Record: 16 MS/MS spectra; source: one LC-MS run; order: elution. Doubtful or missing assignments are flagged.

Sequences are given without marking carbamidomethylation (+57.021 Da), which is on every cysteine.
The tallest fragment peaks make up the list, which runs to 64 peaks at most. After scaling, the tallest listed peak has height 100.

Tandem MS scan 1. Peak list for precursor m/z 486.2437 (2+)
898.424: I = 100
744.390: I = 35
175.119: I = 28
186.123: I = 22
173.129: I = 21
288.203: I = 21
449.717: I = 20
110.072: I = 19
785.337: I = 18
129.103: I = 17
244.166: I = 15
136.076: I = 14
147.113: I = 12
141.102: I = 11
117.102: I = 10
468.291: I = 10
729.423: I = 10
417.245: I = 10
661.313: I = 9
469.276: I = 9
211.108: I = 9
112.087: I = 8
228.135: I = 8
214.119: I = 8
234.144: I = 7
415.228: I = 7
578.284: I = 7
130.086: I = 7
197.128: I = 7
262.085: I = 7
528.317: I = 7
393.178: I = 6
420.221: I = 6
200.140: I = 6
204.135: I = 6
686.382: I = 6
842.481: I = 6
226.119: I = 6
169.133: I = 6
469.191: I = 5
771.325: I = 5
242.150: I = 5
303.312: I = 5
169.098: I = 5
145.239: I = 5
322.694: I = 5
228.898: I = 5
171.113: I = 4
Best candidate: unidentified
Observed mass: 970.473 Da

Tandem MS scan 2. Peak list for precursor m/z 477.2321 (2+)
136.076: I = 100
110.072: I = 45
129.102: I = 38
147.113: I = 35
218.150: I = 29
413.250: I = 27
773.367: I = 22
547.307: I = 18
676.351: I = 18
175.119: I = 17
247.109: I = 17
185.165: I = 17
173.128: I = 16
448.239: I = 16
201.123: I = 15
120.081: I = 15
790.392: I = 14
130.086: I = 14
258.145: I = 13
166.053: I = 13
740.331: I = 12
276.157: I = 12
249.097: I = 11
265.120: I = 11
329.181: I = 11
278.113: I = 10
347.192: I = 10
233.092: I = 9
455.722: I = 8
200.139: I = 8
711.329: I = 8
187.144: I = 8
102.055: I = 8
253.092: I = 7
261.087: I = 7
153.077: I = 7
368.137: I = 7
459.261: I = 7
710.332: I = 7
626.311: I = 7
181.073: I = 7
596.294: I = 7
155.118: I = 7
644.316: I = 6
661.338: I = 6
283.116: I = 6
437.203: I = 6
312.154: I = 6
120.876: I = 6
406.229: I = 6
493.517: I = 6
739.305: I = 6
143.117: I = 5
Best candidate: YNESIEAK, 95%
PTMs: none | Precursor mass error: -0.6 ppm | Bonds covered: 6 of 7 | Observed mass: 952.450 Da
Assignments: 147.11: y1 +K, 218.15: y2 +A, 347.19: y3 +E, 547.31: y5 +SI, 676.35: y6 +E, 790.39: y7 +N, 278.11: b2 +YN, 129.10: y1-H2O, 130.09: y1-NH3, 200.14: y2-H2O, 201.12: y2-NH3, 329.18: y3-H2O, 773.37: y7-NH3, 261.09: b2-NH3, 102.06: imm. E, 136.08: imm. Y

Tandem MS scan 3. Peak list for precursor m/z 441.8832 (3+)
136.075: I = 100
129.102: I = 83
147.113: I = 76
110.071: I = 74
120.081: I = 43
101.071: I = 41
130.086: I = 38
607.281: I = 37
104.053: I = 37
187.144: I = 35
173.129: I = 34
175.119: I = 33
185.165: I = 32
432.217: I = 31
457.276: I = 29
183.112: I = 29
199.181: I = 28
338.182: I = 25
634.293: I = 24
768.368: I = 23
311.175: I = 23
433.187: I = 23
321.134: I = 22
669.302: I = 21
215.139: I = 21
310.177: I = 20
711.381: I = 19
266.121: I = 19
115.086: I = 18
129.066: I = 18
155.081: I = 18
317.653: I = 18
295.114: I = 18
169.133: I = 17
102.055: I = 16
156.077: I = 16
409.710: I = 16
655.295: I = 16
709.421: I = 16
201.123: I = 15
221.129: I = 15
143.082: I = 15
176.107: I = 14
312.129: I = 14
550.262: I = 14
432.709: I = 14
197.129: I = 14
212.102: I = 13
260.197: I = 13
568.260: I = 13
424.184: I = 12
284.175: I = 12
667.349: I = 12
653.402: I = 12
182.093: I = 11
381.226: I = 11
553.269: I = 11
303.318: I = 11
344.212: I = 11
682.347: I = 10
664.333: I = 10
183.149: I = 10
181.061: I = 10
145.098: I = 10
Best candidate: no peptide assigned
Observed mass: 1322.628 Da

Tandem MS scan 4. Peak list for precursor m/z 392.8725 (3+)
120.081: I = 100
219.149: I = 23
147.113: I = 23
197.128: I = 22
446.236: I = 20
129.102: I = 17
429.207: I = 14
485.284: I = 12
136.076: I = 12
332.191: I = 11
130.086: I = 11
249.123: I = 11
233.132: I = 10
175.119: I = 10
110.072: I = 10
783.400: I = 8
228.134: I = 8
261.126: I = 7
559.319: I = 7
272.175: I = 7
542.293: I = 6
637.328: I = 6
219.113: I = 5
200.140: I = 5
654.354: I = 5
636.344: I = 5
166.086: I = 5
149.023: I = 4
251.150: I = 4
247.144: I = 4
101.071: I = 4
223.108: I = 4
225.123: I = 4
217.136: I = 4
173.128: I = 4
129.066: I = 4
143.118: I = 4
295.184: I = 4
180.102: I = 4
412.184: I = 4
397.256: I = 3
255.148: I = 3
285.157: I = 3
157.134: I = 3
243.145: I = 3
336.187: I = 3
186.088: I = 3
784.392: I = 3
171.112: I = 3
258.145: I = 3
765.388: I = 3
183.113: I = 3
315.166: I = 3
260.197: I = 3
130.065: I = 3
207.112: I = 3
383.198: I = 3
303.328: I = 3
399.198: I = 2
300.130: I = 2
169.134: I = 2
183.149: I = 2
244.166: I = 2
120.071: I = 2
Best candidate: FVFEQEHLK, 95%
PTMs: none | Precursor mass error: -1.6 ppm | Bonds covered: 6 of 8 | Observed mass: 1175.596 Da
Assignments: 147.11: y1 +K, 260.20: y2 +L, 397.26: y3 +H, 654.35: y5 +QE, 783.40: y6 +E, 247.14: b2 +FV, 129.10: y1-H2O, 130.09: y1-NH3, 636.34: y5-H2O, 637.33: y5-NH3, 765.39: y6-H2O, 383.20: y6-H2O 2+, 219.15: a2, 251.15: int. HL, 101.07: imm. Q, 110.07: imm. H, 120.08: imm. F

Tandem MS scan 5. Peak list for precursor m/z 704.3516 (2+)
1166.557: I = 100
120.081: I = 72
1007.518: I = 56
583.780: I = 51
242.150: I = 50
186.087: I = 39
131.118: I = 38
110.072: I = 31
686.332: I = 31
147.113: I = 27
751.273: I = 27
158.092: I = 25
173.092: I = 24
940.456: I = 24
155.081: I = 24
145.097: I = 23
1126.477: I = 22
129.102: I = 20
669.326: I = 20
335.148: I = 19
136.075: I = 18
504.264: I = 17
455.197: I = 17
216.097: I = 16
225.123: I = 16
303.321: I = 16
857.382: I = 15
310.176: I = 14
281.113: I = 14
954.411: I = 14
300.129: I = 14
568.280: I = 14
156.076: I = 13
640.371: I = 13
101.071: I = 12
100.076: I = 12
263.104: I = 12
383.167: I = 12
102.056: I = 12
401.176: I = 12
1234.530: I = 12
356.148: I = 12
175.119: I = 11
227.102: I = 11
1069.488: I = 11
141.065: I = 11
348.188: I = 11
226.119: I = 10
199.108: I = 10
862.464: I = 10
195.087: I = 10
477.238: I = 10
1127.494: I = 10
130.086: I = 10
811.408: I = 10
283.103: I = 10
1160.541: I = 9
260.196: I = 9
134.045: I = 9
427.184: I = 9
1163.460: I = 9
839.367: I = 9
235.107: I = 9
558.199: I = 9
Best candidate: IQPEESDSIVYK, 90%
PTMs: none | Precursor mass error: -3.0 ppm | Bonds covered: 6 of 11 | Observed mass: 1406.689 Da
Assignments: 147.11: y1 +K, 310.18: y2 +Y, 811.41: y7, 940.46: y8 +E, 1069.49: y9 +E, 1166.56: y10 +P, 583.78: y10 2+, 242.15: b2 +IQ, 129.10: y1-H2O, 130.09: y1-NH3, 225.12: b2-NH3, 558.20: int. PEESD, 101.07: imm. Q, 102.06: imm. E, 136.08: imm. Y

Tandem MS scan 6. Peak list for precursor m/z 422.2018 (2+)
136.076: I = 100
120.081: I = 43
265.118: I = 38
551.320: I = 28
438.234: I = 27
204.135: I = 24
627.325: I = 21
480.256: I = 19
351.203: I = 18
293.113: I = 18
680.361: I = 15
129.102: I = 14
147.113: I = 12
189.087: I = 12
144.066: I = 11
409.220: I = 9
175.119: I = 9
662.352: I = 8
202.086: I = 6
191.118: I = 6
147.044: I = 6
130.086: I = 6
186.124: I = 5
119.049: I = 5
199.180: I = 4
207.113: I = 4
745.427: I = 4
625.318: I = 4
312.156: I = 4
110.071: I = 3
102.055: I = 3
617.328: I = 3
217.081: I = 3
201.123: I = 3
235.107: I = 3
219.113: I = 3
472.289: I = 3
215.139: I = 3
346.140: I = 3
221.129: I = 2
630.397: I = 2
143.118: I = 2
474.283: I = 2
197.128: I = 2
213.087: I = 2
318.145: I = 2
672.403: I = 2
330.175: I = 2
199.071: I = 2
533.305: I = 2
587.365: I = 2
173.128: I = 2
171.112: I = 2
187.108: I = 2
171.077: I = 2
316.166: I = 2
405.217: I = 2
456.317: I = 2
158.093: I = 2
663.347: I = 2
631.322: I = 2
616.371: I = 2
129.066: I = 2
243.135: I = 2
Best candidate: DTFASFR, 70%; or none of these, 30%
Observed mass: 842.389 Da
Assignments: 175.12: y1 +R, 409.22: y3 +SF, 480.26: y4 +A, 627.33: y5 +F, 217.08: b2 +DT, 158.09: y1-NH3, 199.07: b2-H2O, 346.14: b3-H2O, 189.09: a2, 120.08: imm. F
Probable second peptide in the scan: YEISFGK (2+), giving 147.11: y1, 204.14: y2, 293.11: b2, 351.20: y3, 438.23: y4, 551.32: y5, 680.36: y6

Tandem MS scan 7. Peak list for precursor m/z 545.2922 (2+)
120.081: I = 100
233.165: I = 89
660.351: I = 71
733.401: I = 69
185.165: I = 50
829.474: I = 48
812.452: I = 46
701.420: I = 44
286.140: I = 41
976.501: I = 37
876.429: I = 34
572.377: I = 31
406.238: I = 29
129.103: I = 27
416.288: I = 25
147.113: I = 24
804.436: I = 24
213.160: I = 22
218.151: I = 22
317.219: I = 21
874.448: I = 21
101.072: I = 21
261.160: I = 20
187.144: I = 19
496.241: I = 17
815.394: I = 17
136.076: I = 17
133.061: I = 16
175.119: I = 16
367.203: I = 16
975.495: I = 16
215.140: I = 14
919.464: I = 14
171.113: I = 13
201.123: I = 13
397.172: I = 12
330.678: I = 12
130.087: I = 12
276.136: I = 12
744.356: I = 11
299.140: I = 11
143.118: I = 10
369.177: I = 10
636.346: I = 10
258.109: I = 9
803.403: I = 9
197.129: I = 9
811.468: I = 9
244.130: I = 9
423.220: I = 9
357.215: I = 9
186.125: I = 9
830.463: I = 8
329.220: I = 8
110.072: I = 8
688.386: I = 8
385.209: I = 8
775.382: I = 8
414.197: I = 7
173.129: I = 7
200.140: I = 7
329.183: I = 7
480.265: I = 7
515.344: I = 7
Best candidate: unassigned
Observed mass: 1088.570 Da

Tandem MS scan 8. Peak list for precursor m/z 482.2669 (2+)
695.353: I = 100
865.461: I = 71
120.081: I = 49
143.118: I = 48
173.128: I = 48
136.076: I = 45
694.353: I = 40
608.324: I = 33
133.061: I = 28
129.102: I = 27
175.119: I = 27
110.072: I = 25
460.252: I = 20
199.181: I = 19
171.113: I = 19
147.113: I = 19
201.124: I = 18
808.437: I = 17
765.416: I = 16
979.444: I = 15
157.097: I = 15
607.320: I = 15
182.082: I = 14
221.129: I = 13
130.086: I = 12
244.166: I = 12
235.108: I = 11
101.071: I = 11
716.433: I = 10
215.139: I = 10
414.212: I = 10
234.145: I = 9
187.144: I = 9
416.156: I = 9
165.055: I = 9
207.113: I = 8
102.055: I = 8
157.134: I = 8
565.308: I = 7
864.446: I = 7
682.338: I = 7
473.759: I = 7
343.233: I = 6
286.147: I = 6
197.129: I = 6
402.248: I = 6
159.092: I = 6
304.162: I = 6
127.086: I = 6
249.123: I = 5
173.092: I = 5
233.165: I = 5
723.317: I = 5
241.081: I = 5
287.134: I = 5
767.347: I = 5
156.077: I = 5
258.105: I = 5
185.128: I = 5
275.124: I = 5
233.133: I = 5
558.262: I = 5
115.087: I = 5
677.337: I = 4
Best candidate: no reliable match
Observed mass: 962.519 Da

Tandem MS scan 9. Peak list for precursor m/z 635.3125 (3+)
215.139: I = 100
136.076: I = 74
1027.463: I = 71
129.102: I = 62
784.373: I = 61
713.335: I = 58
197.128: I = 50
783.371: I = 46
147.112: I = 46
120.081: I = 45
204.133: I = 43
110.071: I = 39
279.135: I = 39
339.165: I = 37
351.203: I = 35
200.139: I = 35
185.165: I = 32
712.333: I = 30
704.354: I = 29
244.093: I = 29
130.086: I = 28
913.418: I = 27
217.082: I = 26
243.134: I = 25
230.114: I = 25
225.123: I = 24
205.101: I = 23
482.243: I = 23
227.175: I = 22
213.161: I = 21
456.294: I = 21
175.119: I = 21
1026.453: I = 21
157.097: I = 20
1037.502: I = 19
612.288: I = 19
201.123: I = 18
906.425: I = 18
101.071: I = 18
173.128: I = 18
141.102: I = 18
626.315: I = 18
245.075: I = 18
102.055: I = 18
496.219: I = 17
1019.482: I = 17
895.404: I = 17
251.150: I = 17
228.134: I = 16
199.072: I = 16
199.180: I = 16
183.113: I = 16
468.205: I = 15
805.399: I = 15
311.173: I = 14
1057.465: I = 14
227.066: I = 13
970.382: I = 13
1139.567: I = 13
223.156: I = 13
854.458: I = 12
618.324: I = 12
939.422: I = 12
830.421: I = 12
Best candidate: none found
Observed mass: 1902.916 Da
Some peaks fit a peptide that may have been co-isolated: ELNEATEMFGK (2+), giving 147.11: y1, 204.13: y2, 243.13: b2, 351.20: y3, 482.24: y4, 712.33: y6, 783.37: y7, 1026.45: y9

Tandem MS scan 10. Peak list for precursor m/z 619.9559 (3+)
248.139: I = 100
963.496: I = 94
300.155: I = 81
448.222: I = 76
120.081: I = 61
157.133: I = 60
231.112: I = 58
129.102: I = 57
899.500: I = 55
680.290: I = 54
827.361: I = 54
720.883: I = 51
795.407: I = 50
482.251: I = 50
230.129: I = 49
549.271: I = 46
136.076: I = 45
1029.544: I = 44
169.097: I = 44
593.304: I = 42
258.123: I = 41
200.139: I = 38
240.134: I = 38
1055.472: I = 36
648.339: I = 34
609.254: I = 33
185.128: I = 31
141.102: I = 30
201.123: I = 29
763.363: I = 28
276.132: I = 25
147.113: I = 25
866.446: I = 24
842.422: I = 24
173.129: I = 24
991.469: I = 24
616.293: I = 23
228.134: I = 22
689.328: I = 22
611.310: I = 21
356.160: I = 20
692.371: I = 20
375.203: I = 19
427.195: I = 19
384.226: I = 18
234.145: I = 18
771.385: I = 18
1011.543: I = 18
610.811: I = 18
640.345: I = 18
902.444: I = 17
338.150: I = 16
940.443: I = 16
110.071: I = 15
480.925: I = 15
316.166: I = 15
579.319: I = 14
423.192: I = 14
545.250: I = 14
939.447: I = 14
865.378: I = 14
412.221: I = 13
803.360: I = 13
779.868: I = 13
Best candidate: no confident match
Observed mass: 1856.846 Da

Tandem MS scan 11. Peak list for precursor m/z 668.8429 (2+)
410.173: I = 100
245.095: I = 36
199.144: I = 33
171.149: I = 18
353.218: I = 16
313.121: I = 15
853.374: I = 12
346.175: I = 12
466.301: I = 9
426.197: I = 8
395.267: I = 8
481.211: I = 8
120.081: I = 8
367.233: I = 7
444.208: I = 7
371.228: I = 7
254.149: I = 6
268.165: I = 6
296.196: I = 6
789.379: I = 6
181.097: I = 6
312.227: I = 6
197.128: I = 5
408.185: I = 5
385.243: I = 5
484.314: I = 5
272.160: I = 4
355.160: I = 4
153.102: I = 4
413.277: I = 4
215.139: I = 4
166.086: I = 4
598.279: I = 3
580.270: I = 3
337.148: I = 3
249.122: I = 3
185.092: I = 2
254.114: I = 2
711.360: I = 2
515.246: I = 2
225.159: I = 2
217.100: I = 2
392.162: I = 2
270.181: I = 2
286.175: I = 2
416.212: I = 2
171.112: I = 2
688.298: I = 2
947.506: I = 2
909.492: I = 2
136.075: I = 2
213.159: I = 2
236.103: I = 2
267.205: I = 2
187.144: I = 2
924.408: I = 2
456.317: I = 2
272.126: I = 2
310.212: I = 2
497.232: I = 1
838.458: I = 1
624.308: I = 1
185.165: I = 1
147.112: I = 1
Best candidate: unidentified
Observed mass: 1335.671 Da

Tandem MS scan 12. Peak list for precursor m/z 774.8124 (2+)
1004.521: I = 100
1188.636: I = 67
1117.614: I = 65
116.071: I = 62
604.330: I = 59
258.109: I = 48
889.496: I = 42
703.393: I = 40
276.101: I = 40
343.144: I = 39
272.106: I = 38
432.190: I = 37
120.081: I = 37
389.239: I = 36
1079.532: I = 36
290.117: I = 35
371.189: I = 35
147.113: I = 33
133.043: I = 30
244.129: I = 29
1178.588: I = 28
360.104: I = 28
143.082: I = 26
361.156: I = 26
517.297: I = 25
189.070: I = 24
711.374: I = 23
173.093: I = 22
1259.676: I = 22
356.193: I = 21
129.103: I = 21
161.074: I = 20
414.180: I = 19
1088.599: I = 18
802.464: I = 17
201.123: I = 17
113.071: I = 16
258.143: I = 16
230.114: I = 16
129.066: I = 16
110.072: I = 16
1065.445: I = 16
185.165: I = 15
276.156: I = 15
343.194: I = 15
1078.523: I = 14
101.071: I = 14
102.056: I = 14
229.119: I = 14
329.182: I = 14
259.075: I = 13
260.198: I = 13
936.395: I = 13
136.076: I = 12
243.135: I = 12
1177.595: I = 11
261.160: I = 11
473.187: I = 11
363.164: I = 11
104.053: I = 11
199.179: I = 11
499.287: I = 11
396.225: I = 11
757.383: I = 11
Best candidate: DEDLWEEQEVCP, 75%; or none of these, 25%
Observed mass: 1547.610 Da
Assignments: 116.07: y1 +P, 276.10: y2 +C, 360.10: b3 +DED, 473.19: b4 +L, 101.07: imm. Q, 102.06: imm. E, 133.04: imm. C(cam)

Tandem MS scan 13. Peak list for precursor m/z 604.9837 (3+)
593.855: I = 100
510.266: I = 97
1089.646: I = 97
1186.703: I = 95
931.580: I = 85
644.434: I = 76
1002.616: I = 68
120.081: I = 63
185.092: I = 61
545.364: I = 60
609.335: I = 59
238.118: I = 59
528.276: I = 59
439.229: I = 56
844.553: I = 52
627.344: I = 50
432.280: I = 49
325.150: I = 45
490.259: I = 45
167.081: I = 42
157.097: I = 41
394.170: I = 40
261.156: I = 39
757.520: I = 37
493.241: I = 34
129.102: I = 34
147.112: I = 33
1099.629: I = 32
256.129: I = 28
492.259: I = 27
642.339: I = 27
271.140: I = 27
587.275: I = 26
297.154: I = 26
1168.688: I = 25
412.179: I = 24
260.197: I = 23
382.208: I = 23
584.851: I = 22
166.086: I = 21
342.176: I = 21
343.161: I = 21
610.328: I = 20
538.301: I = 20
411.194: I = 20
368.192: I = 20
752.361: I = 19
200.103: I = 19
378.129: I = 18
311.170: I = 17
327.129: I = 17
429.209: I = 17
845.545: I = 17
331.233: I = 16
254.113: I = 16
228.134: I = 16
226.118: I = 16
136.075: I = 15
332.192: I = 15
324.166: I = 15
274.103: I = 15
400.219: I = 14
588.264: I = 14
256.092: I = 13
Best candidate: no reliable match
Observed mass: 1811.929 Da

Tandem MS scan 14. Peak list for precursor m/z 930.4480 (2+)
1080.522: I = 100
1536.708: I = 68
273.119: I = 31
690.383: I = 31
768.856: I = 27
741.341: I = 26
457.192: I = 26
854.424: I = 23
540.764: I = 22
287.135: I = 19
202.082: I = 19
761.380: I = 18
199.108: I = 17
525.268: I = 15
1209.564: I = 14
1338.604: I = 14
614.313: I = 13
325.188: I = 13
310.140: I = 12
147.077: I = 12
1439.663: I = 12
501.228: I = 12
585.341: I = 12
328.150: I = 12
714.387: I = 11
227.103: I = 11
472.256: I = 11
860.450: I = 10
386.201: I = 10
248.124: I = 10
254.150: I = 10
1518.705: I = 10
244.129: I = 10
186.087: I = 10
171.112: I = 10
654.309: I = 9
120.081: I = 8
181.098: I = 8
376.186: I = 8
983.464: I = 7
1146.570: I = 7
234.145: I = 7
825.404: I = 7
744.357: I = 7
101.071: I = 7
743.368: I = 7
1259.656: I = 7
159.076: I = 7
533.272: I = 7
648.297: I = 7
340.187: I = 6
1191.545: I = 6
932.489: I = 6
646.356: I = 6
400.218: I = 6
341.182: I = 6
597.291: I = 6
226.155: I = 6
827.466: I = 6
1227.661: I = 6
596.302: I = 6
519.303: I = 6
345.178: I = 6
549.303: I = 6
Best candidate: unidentified
Observed mass: 1858.881 Da

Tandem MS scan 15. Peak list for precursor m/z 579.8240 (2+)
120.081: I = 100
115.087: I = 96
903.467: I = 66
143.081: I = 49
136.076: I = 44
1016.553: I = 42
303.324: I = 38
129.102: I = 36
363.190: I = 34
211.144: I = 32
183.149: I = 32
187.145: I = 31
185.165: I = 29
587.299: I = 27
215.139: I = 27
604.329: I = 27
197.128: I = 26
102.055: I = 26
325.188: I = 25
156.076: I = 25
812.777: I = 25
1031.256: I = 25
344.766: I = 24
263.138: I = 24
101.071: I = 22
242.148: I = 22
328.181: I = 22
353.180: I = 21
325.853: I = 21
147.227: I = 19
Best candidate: not identified
Observed mass: 1157.633 Da

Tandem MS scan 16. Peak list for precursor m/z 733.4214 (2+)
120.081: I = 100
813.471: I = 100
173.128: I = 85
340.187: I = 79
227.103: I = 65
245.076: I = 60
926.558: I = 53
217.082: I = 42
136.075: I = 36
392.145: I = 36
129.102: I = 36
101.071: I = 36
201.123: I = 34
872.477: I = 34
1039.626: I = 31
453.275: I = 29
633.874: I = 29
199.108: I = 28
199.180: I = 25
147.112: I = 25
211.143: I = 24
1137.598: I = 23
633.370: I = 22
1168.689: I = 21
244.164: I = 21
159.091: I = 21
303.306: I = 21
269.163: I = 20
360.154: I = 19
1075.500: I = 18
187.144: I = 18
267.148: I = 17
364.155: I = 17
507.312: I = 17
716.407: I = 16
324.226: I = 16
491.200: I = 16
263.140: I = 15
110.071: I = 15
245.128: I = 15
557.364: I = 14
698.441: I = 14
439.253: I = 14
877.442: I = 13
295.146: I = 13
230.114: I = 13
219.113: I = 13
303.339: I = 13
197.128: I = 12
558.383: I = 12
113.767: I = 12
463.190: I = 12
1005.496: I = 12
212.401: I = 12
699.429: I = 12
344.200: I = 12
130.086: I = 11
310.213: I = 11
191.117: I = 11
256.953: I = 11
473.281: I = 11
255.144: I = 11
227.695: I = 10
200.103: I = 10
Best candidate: SLPEILPLEVIDK, 80%; or none of these, 20%
Observed mass: 1464.828 Da
Assignments: 147.11: y1 +K, 716.41: y6, 813.47: y7 +P, 926.56: y8 +L, 1039.63: y9 +I, 1168.69: y10 +E, 633.37: y11 2+ +P, 201.12: b2 +SL, 129.10: y1-H2O, 130.09: y1-NH3, 173.13: a2, 324.23: int. ILP, 340.19: int. LPE, 439.25: int. PLEV, 633.87: y11 2+ M+1

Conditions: The digest was prepared with trypsin. For these spectra the fragmentation method was HCD.